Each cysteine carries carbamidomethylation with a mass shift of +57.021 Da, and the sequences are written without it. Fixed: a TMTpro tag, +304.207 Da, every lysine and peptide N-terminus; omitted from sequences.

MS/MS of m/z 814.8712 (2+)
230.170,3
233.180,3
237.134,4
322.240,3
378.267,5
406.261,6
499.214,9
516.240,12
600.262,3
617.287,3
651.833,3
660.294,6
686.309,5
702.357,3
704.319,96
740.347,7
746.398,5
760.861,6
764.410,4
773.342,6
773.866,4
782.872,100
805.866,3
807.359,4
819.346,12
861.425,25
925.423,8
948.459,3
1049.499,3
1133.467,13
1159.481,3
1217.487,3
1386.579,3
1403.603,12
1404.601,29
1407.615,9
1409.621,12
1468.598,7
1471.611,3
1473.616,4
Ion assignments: 516.240 [y_4], 617.287 [y_5 +T], 704.319 [y_6 +S], 819.346 [y_7 +N[+0.9840]], 406.261 [b_1 +T], 925.423 [b_5], 499.214 [y_4-NH3], 600.262 [y_5-NH3], 686.309 [y_6-H2O], 1159.481 [y_10-CH4SO], 746.398 [b_4-CH4SO], 861.425 [b_5-CH4SO], 948.459 [b_6-CH4SO], 1049.499 [b_7-CH4SO], 378.267 [a_1], 782.872 [precursor-CH4SO++], 805.866 [precursor-H2O++]
Proposed peptide: TM[+15.9949]QEN[+0.9840]STPRED (99%)
Error: -2.6 ppm
Share of listed intensity explained: 66%
Backbone bonds with an ion: 5 of 10
Observed mass: 1627.728 Da
Stretches of unproven order: M2-E4, P8-D11

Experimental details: Organism(s): Homo sapiens. Proteolysis: trypsin. These are HCD spectra acquired on Orbitrap Exploris 480.